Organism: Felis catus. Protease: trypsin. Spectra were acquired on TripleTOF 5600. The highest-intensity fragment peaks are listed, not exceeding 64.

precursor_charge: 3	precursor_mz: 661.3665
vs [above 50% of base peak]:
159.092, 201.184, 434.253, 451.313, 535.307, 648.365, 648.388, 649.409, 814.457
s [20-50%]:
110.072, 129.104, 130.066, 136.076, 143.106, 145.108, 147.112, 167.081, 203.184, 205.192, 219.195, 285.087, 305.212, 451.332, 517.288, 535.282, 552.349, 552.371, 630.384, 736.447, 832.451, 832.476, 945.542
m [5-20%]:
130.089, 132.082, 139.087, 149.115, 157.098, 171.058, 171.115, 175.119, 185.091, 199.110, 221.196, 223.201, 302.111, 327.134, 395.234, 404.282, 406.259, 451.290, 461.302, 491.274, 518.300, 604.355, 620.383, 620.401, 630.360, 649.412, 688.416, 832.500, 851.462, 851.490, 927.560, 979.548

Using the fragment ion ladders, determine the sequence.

The precursor, m/z 661.3665 with charge state 3+, has neutral mass 1981.078 Da.

y series from the C-terminal end, starting value H2O + H+ (19.018):
y1 451.313: +432.295 = K(+304.21)
y2 552.371: +101.058 = T
y3 649.412: +97.041 = P
y4 736.447: +87.035 = S
y5 851.490: +115.043 = D
Gap from the last y ion to MH+: 1130.59 = an unassigned stretch

b ions: N-terminus first, starting mass one proton (1.007):
b1 434.253: +433.246 = E with the terminal +304.21
b2 535.307: +101.054 = T
b3 648.388: +113.081 = L/I
b5 832.476: +184.088 = maybe P + S; order not shown
b6 945.542: +113.066 = L/I

Joining the ladders at b 945.542 and y 851.490: 186.06 = W

Together the steps give [+304.2054]-ETL[184.088 Da]LWDSPTK[+304.2054], with each open stretch written as its mass. Read L as L or I.

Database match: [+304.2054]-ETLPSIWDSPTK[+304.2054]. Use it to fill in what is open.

184.088: PS, 184.085 by calculation
Peptide mass: 1981.098 Da (calculated).

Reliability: fairly confident
Annotated peaks: [(451.313, "y1"), (552.371, "y2"), (649.412, "y3"), (736.447, "y4"), (851.490, "y5"), (434.253, "b1"), (535.307, "b2"), (648.388, "b3"), (832.476, "b5"), (945.542, "b6"), (517.288, "b2-H2O"), (630.384, "b3-H2O"), (814.457, "b5-H2O"), (927.560, "b6-H2O"), (406.259, "a1"), (620.383, "a3"), (157.098, "int. PS-CO"), (167.081, "int. PS-H2O"), (185.091, "int. PS"), (302.111, "int. WD"), (159.092, "Imm-W"), (305.212, "intact tag")]